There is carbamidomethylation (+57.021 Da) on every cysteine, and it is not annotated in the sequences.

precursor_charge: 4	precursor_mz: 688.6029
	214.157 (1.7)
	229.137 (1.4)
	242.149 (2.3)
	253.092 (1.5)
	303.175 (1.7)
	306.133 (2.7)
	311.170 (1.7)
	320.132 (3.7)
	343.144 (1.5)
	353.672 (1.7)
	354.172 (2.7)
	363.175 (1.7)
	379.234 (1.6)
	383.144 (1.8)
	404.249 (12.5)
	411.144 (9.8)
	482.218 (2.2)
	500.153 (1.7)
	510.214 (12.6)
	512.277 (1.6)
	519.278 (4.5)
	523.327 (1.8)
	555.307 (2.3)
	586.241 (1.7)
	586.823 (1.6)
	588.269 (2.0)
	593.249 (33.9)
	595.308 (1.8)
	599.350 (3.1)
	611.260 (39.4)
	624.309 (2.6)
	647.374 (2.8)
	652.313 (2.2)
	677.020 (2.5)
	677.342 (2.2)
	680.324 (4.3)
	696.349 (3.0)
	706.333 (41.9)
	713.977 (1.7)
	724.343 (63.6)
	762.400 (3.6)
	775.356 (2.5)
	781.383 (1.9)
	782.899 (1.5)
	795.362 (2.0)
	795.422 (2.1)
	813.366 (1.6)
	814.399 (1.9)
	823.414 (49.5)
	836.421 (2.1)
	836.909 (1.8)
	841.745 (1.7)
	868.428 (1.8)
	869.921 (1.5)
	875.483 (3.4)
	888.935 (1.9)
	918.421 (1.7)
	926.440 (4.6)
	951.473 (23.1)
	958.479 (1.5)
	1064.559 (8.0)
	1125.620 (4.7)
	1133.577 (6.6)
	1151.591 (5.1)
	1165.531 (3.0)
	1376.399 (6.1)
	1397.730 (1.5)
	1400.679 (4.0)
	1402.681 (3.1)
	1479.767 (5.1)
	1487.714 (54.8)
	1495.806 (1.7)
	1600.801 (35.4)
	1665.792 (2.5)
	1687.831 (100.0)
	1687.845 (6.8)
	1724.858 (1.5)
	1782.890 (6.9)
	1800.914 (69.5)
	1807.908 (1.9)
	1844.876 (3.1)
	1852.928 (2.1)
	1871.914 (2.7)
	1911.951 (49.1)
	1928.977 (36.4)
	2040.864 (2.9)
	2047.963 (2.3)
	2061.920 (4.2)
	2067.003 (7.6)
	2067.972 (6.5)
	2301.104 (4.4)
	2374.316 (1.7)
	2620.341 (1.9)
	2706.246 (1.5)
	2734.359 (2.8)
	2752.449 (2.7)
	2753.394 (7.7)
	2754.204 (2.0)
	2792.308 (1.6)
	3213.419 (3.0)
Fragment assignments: [(1687.831, "y15"), (1800.914, "y16"), (724.343, "b6"), (1487.714, "y13"), (823.414, "b7"), (1911.951, "y17-NH3"), (706.333, "b6-H2O"), (611.260, "b5"), (1928.977, "y17"), (1600.801, "y14"), (593.249, "b5-H2O"), (951.473, "b8"), (510.214, "b4"), (404.249, "y4"), (411.144, "b3"), (1064.559, "b9"), (1782.890, "y16-H2O"), (1133.577, "b10-H2O"), (1151.591, "b10"), (1125.620, "y10"), (519.278, "y5"), (1400.679, "y12"), (762.400, "y7"), (875.483, "y8"), (696.349, "a6"), (647.374, "y6"), (306.133, "b5²⁺"), (242.149, "QL internal"), (482.218, "a4"), (795.422, "a7"), (2620.341, "y23-H2O"), (383.144, "a3"), (214.157, "QL-CO internal"), (353.672, "b6-H2O²⁺"), (500.153, "SCDH internal"), (253.092, "DH internal")]
Peptide matches:
  [Acetyl]-AHCVTLVQLSISCDHLIDKDIGSK (confidence 99%)
Intensity explained: 81%; Bond coverage: 16 of 23; Taxon: Homo sapiens; Order not shown by the fragments: A1-C3, C13-D14, H15-L16, I21-K24

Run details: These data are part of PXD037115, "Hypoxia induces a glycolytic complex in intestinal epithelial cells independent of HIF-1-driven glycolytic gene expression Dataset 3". Species: Homo sapiens. Sample conditions: strain: Caco-2; material: cells. The protease used was trypsin. The peptides were measured on Q Exactive. Charge deconvolution was applied to those fragments whose charge was readable.